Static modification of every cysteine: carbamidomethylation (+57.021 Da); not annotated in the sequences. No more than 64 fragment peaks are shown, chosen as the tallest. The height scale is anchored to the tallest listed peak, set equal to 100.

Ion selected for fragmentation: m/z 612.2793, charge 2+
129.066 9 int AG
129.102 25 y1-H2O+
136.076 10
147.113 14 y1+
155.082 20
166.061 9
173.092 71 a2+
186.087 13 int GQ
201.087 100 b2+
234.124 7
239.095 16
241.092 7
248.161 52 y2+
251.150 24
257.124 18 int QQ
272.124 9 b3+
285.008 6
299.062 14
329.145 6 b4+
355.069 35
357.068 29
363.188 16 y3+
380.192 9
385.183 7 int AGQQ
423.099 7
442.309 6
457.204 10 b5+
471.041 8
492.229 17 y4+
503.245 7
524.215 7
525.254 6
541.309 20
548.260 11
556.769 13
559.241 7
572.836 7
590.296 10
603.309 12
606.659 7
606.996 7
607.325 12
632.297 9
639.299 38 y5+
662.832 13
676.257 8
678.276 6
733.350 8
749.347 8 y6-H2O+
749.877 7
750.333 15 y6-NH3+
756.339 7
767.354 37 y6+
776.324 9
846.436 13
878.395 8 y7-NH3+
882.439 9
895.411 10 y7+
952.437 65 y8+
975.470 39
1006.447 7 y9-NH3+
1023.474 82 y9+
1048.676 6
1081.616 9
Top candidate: AEAGQQFEDTK (confidence 0.99)
Theoretical neutral mass: 1222.5466 Da
Precursor error: -2.1 ppm
Share of listed intensity explained: 57%
Precursor neutral mass: 1222.544 Da
Residues whose order the peaks leave open: A1-E2

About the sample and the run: Sample details: organism: Lactiplantibacillus plantarum; strain: PCM 2675; material: extracellular vesicles; medium: MRS agar. The protease here was trypsin. Instrument used: Q Exactive HF.